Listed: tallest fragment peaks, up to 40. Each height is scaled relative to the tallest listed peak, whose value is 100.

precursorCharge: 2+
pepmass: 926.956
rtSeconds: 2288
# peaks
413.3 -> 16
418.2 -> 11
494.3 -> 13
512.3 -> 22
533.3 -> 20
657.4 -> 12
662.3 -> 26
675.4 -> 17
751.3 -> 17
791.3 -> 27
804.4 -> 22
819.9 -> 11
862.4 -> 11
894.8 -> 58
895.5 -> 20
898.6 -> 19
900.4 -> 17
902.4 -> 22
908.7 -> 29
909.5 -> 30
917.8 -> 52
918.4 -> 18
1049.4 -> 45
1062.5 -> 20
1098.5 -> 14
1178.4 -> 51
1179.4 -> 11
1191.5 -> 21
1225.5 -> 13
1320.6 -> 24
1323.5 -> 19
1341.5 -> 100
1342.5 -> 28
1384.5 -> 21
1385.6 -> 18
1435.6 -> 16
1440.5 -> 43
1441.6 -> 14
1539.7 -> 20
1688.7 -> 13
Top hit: no reliable match
Neutral mass: 1851.897 Da

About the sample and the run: Conditions of this sample: run type: standard; material: synthetic tryptic peptide pool. Instrument: Orbitrap Fusion ETD; fragmentation: CID. Fragment tolerance: 0.5 m/z. Origin: chemical peptide synthesis.